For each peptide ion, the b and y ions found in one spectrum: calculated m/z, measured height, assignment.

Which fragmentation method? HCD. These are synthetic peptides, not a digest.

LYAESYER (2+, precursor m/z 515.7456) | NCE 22
175.119 1 y1+
277.155 36 b2+
348.192 8 b3+
377.672 1 y6++
459.204 5 y7++
467.225 3 y3+
477.234 3 b4+
554.257 12 y4+
683.299 17 y5+
754.337 100 y6+
917.400 15 y7+

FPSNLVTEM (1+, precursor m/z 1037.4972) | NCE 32
245.128 30 b2+
332.160 12 b3+
380.149 7 y3+
446.203 71 b4+
559.287 100 b5+
658.356 51 b6+
759.404 9 b7+
888.446 12 b8+
890.429 9 y8+

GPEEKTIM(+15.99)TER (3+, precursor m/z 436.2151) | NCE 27
155.081 57 b2+
175.119 13 y1+
276.626 4 y4++
284.124 9 b3+
304.162 8 y2+
333.168 4 y5++
405.209 40 y3+
413.167 4 b4+
447.739 34 y7++
512.261 47 y8++
541.262 4 b5+
552.245 43 y4+
576.782 100 y9++
625.308 8 y10++
642.309 9 b6+
665.329 17 y5+
755.393 2 b7+
766.376 32 y6+
894.471 4 y7+

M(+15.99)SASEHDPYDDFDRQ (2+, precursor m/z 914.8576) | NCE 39
147.076 7 y1+
235.075 30 b2+
303.178 48 y2+
306.112 13 b3+
393.144 3 b4+
418.204 4 y3+
522.186 4 b5+
565.273 41 y4+
654.268 2 y10++
659.245 2 b6+
680.300 30 y5+
774.272 4 b7+
795.327 8 y6+
841.340 1 y14++
958.390 5 y7+
1055.443 100 y8+
1170.470 10 y9+
1307.529 4 y10+
1523.603 1 y12+

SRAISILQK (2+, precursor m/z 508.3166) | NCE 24
147.113 51 y1+
244.140 5 b2+
275.171 30 y2+
314.692 2 b6++
371.235 20 b7++
388.255 16 y3+
428.262 7 b4+
435.264 6 b8++
501.340 2 y4+
515.294 7 b5+
588.372 9 y5+
628.378 57 b6+
701.456 2 y6+
741.462 100 b7+
772.493 10 y7+
869.520 74 b8+

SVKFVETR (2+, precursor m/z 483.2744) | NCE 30
175.119 6 y1+
187.108 10 b2+
276.167 29 y2+
315.203 3 b3+
390.224 68 y6++
405.209 9 y3+
439.758 4 y7++
462.271 10 b4+
504.278 41 y4+
561.340 2 b5+
651.346 100 y5+
690.382 2 b6+
779.441 53 y6+

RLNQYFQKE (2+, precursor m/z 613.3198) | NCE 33
148.060 4 y1+
256.651 9 b4++
276.155 39 y2+
384.235 12 b3+
404.214 9 y3+
512.294 60 b4+
551.282 6 y4+
675.357 96 b5+
822.426 99 b6+
950.484 100 b7+

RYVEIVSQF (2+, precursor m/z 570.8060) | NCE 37
166.086 32 y1+
294.145 3 y2+
381.177 3 y3+
419.240 6 b3+
424.237 2 b7++
548.283 86 b4+
661.367 100 b5+
760.435 47 b6+
847.467 16 b7+
975.526 10 b8+